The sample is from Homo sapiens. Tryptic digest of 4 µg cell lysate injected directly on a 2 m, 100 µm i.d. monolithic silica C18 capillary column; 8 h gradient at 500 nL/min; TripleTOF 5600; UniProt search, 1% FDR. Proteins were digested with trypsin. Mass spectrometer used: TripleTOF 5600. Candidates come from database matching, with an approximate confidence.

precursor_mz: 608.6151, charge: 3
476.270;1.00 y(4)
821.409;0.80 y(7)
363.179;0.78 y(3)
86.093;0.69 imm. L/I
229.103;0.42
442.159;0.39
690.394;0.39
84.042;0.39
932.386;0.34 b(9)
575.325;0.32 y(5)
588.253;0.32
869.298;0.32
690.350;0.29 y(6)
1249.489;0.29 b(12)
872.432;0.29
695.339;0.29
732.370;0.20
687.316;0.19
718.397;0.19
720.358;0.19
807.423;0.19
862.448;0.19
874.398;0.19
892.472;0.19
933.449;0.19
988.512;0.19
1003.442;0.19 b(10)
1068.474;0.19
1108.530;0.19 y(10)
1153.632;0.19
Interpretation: LDLMDAGTDAMDVLMGR (high)
Bond coverage: 7 of 16 | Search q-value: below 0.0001 | Source protein: Dynamin-1-like protein (DNM1L, O00429) | Position in protein: 217-233 | Taxon: Homo sapiens | Order taken from the database: L1-G7, T8-D9, M15-R17